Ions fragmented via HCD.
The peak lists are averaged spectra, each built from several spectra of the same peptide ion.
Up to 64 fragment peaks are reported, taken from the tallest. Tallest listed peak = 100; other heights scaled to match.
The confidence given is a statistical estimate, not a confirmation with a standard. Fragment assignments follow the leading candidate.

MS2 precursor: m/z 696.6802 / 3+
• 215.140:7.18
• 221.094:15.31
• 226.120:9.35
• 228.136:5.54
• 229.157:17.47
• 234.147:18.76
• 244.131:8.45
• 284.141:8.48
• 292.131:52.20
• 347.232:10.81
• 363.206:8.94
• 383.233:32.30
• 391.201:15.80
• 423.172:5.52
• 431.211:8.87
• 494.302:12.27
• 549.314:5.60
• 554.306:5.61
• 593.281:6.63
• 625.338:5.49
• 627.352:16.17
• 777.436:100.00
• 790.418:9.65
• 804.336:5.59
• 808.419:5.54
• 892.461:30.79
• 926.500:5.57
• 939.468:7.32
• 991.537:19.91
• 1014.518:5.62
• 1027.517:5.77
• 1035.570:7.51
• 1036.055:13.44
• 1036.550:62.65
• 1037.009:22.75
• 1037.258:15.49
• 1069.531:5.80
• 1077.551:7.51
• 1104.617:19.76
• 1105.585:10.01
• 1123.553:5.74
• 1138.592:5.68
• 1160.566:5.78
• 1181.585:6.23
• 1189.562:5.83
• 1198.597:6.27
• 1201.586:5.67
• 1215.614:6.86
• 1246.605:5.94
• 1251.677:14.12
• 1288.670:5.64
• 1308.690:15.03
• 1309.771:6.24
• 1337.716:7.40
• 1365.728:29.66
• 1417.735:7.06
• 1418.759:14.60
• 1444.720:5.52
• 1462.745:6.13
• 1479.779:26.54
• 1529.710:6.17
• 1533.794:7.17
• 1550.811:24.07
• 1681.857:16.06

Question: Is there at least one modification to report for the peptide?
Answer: Yes, it has oxidation on M5.

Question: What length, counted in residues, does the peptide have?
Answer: Its length is 19 residues.

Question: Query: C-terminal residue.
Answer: Lysine [K].

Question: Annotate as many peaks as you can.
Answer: 234.147 -> y2, 347.232 -> y3, 494.302 -> y4, 777.436 -> y6, 892.461 -> y7, 991.537 -> y8, 1104.617 -> y9, 1251.677 -> y10, 1365.728 -> y12, 1479.779 -> y13, 1550.811 -> y14, 221.094 -> b2, 292.131 -> b3, 391.201 -> b4, 1462.745 -> y13-NH3, 1533.794 -> y14-NH3, 363.206 -> a4, 284.141 -> internal PW, 431.211 -> internal PWF

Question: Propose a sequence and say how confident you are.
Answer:
1) GYAVM(+15.99)ANGGFLVDPWFISK (near certain, 99%)

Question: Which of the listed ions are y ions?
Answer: y2, y3, y4, y6, y7, y8, y9, y10, y12, y13 and y14.

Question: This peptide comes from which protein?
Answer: Penicillin-binding protein 1A (mrcA, P02918), residues 576 to 594.

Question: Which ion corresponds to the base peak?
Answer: The peak at m/z 777.436 comes from y6, that is, the last 6 residues (PWFISK), charge 1+.

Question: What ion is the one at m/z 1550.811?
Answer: That's y14 at m/z 1550.811, in other words the last 14 residues (ANGGFLVDPWFISK), charge 1+.